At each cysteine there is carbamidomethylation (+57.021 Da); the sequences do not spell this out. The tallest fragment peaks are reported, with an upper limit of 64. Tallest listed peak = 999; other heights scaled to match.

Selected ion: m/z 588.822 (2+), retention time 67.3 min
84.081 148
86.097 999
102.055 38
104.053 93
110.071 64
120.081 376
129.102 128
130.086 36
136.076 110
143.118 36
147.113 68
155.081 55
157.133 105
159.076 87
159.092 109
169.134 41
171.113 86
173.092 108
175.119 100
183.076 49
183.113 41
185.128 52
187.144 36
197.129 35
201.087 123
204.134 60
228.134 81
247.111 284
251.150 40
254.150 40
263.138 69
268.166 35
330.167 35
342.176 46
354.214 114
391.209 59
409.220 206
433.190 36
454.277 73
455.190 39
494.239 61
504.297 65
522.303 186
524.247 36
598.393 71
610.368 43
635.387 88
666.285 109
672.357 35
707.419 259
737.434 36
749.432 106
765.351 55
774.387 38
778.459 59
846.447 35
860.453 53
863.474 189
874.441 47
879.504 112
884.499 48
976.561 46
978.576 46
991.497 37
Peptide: EAINNLISFR
Chance of being right: 99%
Monoisotopic mass: 1175.6299 Da
Bond coverage: 7 of 9
Protein match: TIGR00255 family protein (PBR_1450, D8DTG6)
Residues: 139-148
Species: Segatella baroniae
Stretches of unproven order: E1-A2, S8-F9
Ions assigned:
84.081 148 none
86.097 999 imm. L/I
102.055 38 a1
104.053 93 none
110.071 64 none
120.081 376 imm. F
129.102 128 none
130.086 36 none
136.076 110 none
143.118 36 none
147.113 68 none
155.081 55 none
157.133 105 internal AI-CO
159.076 87 none
159.092 109 none
169.134 41 none
171.113 86 none
173.092 108 a2
175.119 100 y1
183.076 49 b2-H2O
183.113 41 none
185.128 52 internal AI
187.144 36 none
197.129 35 none
201.087 123 b2
204.134 60 none
228.134 81 internal IN
247.111 284 none
251.150 40 none
254.150 40 none
263.138 69 none
268.166 35 none
330.167 35 none
342.176 46 internal INN
354.214 114 none
391.209 59 y3-H2O
409.220 206 y3
433.190 36 none
454.277 73 none
455.190 39 none
494.239 61 none
504.297 65 y4-H2O
522.303 186 y4
524.247 36 b5-H2O
598.393 71 none
610.368 43 none
635.387 88 y5
666.285 109 none
672.357 35 none
707.419 259 none
737.434 36 none
749.432 106 y6
765.351 55 none
774.387 38 none
778.459 59 none
846.447 35 y7-NH3
860.453 53 none
863.474 189 y7
874.441 47 none
879.504 112 none
884.499 48 none
976.561 46 y8
978.576 46 none
991.497 37 none
Probable co-eluting peptide: LGIATSELVTAPGVHLGK (3+), giving y1 147.113, b2 171.113, y2 204.134, y4 454.277, y6 610.368, b7 672.357, y7 707.419, y8 778.459, y9 879.504, y10 978.576

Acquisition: Derived from Segatella baroniae B14. Peptides were produced with trypsin as the protease. Fragmentation: HCD; instrument: Q Exactive HF.